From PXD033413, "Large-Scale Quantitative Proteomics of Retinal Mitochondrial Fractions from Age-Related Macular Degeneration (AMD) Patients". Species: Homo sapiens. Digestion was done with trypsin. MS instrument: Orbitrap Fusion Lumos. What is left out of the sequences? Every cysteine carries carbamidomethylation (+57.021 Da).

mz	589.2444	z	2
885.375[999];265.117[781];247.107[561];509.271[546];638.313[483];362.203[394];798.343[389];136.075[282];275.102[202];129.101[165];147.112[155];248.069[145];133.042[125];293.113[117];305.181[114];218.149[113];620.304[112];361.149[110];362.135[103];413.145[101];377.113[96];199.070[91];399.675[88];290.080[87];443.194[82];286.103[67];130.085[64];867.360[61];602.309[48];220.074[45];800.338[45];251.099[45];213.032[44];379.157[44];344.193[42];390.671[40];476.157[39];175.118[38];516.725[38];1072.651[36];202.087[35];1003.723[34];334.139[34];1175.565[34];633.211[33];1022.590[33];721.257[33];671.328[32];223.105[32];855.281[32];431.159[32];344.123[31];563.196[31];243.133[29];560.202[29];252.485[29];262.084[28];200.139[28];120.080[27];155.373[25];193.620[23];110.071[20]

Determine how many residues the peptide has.
A total of 10 residues.

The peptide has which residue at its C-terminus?
K, that is, lysine.

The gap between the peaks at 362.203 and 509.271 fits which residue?
The gap comes to 147.068. The residue that fits is phenylalanine (F), residue mass 147.068.

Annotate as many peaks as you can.
  147.112 y1
  218.149 y2
  305.181 y3
  362.203 y4
  509.271 y5
  638.313 y6
  798.343 y7
  399.675 y7²⁺
  885.375 y8
  443.194 y8²⁺
  293.113 b2
  129.101 y1-H2O
  130.085 y1-NH3
  200.139 y2-H2O
  344.193 y4-H2O
  620.304 y6-H2O
  390.671 y7-H2O²⁺
  867.360 y8-H2O
  275.102 b2-H2O
  362.135 b3-H2O
  265.117 a2
  220.074 int(SC-CO)
  248.069 int(SC)
  262.084 int(CE-CO)
  290.080 int(CE)
  334.139 int(EFG)
  377.113 int(SCE)
  120.080 F immonium
  133.042 C(cam) immonium
  136.075 Y immonium

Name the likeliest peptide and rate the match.
1) EYSCEFGSAK [99%]

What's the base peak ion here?
The signal at m/z 885.375 corresponds to y8, namely the last 8 residues (SCEFGSAK), charge 1+.

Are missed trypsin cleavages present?
Zero missed sites.

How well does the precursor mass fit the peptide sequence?
The calculated m/z is 589.2451, so the error is -1.3 ppm.

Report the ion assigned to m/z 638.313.
You are looking at y6 at m/z 638.313, which corresponds to the last 6 residues (EFGSAK), charge 1+.